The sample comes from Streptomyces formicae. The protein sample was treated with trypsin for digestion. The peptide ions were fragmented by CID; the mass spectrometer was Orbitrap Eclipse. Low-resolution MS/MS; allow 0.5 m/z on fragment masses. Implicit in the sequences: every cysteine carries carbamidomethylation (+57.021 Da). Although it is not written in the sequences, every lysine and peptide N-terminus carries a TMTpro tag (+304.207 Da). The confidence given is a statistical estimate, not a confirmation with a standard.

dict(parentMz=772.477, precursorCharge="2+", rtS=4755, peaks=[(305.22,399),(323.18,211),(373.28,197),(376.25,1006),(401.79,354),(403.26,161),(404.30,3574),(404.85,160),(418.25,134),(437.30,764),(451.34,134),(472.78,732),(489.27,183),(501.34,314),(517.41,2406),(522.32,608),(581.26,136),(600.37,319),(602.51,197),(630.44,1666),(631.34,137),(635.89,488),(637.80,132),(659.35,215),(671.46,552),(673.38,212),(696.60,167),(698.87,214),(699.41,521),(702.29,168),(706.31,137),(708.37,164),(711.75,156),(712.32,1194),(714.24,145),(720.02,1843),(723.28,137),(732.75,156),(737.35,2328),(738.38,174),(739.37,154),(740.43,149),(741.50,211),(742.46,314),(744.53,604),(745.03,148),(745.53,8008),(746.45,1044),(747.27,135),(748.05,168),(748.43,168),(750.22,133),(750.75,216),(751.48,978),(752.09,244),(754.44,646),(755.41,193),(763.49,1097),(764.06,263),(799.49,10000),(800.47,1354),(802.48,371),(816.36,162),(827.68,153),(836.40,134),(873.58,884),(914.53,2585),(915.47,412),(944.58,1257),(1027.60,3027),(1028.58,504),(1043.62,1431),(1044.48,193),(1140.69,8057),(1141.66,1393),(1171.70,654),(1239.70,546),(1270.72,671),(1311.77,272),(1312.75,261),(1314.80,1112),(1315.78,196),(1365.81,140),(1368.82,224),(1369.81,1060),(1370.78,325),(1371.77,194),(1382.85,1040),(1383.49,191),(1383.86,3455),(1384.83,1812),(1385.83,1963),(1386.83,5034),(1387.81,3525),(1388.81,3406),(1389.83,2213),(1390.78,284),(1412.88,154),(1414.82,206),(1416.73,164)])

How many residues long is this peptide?
Length: 12 residues.

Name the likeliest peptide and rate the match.
VLLDGAAVQVVR
P(correct): 99%

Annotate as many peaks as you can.
a1 at 376.25; b1 at 404.30; y4 at 501.34; b2 at 517.41; y5 at 600.37; b3 at 630.44; b3 13C at 631.34; y6 at 671.46; y7 at 742.46; b4 at 745.53; b4 13C at 746.45; parent-18^2+ at 763.49; y8 at 799.49; y8 13C at 800.47; b5 at 802.48; b6 at 873.58; y9 at 914.53; y9 13C at 915.47; b7 at 944.58; y10 at 1027.60; y10 13C at 1028.58; b8 at 1043.62; b8 13C at 1044.48; y11 at 1140.69; y11 13C at 1141.66; b9 at 1171.70; b10 at 1270.72; b11 at 1369.81; b11 13C at 1370.78

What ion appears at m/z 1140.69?
Identity of m/z 1140.69: y11 - the last 11 residues (LLDGAAVQVVR), charge 1+.